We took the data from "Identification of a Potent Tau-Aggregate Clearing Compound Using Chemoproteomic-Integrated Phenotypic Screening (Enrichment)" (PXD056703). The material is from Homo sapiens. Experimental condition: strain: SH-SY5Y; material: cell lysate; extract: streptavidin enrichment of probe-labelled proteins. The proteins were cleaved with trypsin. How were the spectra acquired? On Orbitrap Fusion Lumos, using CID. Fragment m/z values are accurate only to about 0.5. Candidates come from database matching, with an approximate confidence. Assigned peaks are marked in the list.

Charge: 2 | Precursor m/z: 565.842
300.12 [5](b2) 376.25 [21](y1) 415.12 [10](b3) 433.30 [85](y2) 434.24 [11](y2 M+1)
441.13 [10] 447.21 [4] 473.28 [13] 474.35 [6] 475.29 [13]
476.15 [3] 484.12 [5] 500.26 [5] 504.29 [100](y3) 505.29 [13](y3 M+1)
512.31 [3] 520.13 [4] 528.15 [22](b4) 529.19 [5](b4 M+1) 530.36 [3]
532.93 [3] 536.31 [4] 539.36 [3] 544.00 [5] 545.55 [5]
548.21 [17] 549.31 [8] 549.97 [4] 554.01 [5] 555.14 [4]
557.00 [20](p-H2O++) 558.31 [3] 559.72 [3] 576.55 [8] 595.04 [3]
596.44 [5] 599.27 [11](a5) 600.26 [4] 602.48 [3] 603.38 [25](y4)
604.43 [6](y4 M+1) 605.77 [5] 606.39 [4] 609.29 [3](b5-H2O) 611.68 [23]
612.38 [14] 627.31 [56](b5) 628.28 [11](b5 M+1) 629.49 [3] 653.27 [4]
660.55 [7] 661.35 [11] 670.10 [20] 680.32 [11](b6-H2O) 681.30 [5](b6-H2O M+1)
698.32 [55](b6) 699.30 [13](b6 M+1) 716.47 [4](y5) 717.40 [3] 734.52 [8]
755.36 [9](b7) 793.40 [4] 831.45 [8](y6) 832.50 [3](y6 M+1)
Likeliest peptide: LWDLVAGK[TMT6plex]
Confidence: very strong
Formula: C51[13C]4H88N11[15N]O13
Intensity explained: 66%
Cleavages seen: 6 of 7
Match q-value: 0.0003
Residues the ladder does not order: L1-W2